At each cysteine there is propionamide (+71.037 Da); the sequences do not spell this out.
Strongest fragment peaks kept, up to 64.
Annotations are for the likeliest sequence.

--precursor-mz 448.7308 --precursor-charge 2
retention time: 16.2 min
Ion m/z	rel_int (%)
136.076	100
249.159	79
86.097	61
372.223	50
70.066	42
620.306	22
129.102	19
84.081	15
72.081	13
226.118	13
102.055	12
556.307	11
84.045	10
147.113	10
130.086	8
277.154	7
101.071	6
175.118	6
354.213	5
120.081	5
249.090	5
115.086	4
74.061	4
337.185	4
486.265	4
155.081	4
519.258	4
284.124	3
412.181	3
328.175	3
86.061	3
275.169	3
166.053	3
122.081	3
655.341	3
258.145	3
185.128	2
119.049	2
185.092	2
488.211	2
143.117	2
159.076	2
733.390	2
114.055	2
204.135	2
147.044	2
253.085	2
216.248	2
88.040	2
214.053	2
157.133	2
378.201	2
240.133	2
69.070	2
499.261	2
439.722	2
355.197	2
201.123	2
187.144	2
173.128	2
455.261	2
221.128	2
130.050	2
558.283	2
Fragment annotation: {"70.066": "imm(P)", "74.061": "imm(T)", "84.045": "imm(Q-NH3)", "84.081": "imm(K-NH3)", "86.097": "imm(L/I)", "101.071": "imm(Q)", "129.102": "y1-H2O", "130.086": "y1-NH3", "136.076": "imm(Y)", "147.113": "y1", "226.118": "internal PQ", "249.090": "internal TM(ox)", "249.159": "a2", "258.145": "y2-NH3", "275.169": "y2", "277.154": "b2", "354.213": "y3-H2O", "355.197": "y3-NH3", "372.223": "y3", "378.201": "b3", "439.722": "prec-H2O(2+)", "455.261": "y4-CH4SO", "519.258": "y4", "556.307": "y5-CH4SO", "620.306": "y5", "733.390": "y6"}
Peptide: YITM(ox)PQK
Posterior probability: 99%
Molecular formula: C40H65N9O12S
Matched intensity: 80%

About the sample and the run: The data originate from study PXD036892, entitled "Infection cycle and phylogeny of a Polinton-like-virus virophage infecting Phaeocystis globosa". The proteins underwent trypsin digestion. Fragmentation was done with HCD.